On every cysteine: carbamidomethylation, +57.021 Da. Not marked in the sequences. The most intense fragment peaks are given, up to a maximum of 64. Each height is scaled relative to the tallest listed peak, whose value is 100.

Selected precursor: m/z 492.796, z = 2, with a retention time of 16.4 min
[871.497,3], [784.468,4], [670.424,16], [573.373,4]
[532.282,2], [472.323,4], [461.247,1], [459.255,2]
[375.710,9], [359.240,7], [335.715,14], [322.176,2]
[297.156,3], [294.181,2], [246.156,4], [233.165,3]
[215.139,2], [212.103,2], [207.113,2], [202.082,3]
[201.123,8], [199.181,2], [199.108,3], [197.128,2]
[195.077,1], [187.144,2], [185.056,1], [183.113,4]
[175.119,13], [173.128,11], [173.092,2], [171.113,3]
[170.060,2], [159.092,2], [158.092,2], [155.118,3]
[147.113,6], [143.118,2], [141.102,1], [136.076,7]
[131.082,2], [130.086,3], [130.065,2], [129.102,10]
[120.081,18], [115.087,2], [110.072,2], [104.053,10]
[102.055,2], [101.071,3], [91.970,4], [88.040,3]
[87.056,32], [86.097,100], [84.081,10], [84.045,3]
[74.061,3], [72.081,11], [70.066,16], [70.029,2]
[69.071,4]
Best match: ISNPTILAR - 0.99
PTMs: none; Calculated monoisotopic mass: 983.5764 Da; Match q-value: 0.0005; Order not shown by the fragments: none
Explained peaks: Imm-L/I (86.097); Imm-N (87.056); Imm-P (70.066); y6 (670.424); y6^2+ (335.715); y1 (175.119); a2 (173.128); b2 (201.123); y3 (359.240); y2 (246.156); y5 (573.373); y4 (472.323); b2-H2O (183.113); y7 (784.468); y8 (871.497); int. PT-CO (171.113); int. PT (199.108); int. SN (202.082); b3-H2O (297.156); Imm-T (74.061); int. NP (212.103); int. TI-CO (187.144); y1-NH3 (158.092); int. TI (215.139); int. TI-H2O (197.128)

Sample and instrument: Proteins were subjected to digestion with trypsin. The instrument in this experiment was Q Exactive; ions were fragmented by HCD.